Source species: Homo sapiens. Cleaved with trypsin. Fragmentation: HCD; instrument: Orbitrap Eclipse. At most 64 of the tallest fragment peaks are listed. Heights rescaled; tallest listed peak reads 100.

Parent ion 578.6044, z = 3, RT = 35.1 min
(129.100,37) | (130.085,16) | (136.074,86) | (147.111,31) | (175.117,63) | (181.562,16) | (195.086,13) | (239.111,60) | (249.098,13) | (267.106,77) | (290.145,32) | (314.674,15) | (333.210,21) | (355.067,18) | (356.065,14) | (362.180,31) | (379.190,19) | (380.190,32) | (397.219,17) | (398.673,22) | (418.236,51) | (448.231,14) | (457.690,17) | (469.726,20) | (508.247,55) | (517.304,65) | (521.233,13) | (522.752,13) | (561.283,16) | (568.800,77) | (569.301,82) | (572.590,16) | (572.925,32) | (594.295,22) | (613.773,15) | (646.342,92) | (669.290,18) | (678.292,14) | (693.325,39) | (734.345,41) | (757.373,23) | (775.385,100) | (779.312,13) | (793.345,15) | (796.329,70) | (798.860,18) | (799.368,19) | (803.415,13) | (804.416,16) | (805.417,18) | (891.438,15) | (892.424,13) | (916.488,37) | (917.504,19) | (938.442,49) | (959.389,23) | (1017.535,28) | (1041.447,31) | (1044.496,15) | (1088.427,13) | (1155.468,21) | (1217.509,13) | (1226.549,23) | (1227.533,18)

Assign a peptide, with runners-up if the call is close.
HELQANCYEEVKDR
ID confidence: very high

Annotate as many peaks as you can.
{"immonium Y": 136.074, "y1": 175.117, "a2": 239.111, "b2-H2O": 249.098, "b2": 267.106, "y2": 290.145, "y5-H2O++": 314.674, "b3-H2O": 362.180, "y6-H2O++": 379.190, "b3": 380.190, "b7++": 398.673, "y3": 418.236, "y7++": 469.726, "b4": 508.247, "y4": 517.304, "y8++": 521.233, "b5-H2O": 561.283, "parent-H2O+++": 572.590, "parent-NH3+++": 572.925, "y10++": 613.773, "y5": 646.342, "y11-NH3++": 669.290, "b6": 693.325, "y12++": 734.345, "y6-H2O": 757.373, "y6": 775.385, "b7-NH3": 779.312, "b7": 796.329, "y13++": 798.860, "y13++ isotope": 799.368, "y7": 938.442, "b8": 959.389, "y8": 1041.447, "b9": 1088.427, "y10": 1226.549}

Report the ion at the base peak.
That's y6 at m/z 775.385, in other words the last 6 residues (EEVKDR), charge 1+.

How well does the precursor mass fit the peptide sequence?
Error +4.3 ppm vs. calculated m/z 578.6019.